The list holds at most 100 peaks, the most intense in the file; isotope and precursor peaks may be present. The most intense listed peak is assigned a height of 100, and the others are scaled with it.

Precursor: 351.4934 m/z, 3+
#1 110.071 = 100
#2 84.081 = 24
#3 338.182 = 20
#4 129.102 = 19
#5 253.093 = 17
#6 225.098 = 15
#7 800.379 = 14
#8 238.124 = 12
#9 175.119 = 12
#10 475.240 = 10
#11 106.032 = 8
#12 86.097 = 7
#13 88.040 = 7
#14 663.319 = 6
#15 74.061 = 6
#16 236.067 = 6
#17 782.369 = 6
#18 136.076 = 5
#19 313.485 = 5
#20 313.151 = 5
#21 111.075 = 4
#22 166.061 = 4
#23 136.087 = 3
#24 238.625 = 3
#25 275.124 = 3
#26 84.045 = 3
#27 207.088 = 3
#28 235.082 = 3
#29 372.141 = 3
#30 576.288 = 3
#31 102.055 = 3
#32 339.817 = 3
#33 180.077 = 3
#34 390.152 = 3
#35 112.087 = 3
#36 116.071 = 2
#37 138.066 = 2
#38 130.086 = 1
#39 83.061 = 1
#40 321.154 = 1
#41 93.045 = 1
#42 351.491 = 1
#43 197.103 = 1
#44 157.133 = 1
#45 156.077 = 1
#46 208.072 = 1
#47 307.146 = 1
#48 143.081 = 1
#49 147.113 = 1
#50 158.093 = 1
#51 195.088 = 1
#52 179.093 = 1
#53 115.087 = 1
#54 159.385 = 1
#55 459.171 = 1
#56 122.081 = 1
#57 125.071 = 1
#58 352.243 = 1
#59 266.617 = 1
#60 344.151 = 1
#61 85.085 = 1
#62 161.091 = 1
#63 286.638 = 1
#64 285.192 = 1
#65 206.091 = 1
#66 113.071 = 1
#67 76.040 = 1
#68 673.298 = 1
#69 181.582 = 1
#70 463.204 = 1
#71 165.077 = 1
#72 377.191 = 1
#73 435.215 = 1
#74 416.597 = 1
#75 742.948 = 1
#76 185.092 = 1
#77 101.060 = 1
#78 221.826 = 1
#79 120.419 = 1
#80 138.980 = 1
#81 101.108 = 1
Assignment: DHHSTHYR
Reliability: 99%
Modified residues: none; From protein: Secretogranin-1 (CHGB, P05060); Residues: 326-333; Precursor neutral mass: 1051.458 Da; Order not shown by the fragments: none
Ions assigned: 74.061 imm T, 88.040 a1, 110.071 imm H, 111.075 imm H iso1, 112.087 imm R-NH3, 136.076 imm Y, 158.093 y1-NH3, 175.119 y1, 225.098 a2, 235.082 b2-H2O, 238.124 y3^2, 238.625 y3^2 iso1, 253.093 b2, 275.124 int. HH, 313.151 y7^3, 313.485 y7^3 iso1, 321.154 y2-NH3, 338.182 y2, 351.491 parent^3, 372.141 b3-H2O, 390.152 b3, 459.171 b4-H2O, 463.204 int. HHST, 475.240 y3, 576.288 y4, 663.319 y5, 782.369 y6-H2O, 800.379 y6

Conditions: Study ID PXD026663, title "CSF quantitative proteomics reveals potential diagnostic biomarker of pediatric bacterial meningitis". Biological source: Homo sapiens. Sample details: material: cerebrospinal fluid. Protease used: trypsin. Acquisition was done on Q Exactive. The software merged each recognised isotope cluster into one peak at charge 1.